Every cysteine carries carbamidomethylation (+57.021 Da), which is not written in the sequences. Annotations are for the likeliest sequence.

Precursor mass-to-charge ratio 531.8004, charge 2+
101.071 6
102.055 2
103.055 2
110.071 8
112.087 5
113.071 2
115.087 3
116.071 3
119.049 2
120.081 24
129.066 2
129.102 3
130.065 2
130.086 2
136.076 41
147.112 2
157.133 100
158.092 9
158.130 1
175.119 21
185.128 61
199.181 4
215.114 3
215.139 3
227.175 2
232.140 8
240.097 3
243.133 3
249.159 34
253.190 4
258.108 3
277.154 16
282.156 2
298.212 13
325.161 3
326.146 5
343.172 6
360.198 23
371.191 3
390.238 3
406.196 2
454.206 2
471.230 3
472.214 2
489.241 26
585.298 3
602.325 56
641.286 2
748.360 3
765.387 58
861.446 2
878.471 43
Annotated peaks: y1 +R (175.119), y2 +G (232.140), y3 +Q (360.198), y4 +E (489.241), y5 +L (602.325), y6 +Y (765.387), y7 +L (878.471), b2 +AI (185.128), b3 +L (298.212), y1-NH3 (158.092), y2-NH3 (215.114), y3-NH3 (343.172), y4-H2O (471.230), y4-NH3 (472.214), y5-NH3 (585.298), y6-NH3 (748.360), y7-NH3 (861.446), a2 (157.133), int. IL-CO (199.181), int. LE-CO (215.139), int. IL (227.175), int. EQ-H2O (240.097), int. LE (243.133), int. LY-CO (249.159), int. EQ (258.108), int. LY (277.154), int. LEQ (371.191), int. ILY (390.238), int. YLE (406.196), Imm-Q (101.071), Imm-E (102.055), Imm-R-NH3 (112.087), Imm-Y (136.076)
ID: AILYLEQGR
Estimated probability: 99%
Calculated mass: 1061.5869 Da; Precursor mass error: -0.7 ppm; Explained intensity: 89%; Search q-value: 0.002; Source protein: Complement component C8 gamma chain (C8g, Q8VCG4); Taxon: Mus musculus; Cleavage: one end was not made by the enzyme; Order not shown by the fragments: A1-I2

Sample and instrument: The sample comes from Mus musculus. The study used heparin affinity proteomics to identify heparin-binding proteins in pancreas and plasma of normal mice and mice with caerulein-induced acute pancreatitis. This dataset covers the heparin-bound fraction of plasma from normal mice and mice with acute pancreatitis. Sample conditions: strain: CD1; material: plasma; extract: heparin-bound fraction; health: normal pancreas. enzyme=trypsin. The mass spectrometer used for acquisition was Q Exactive.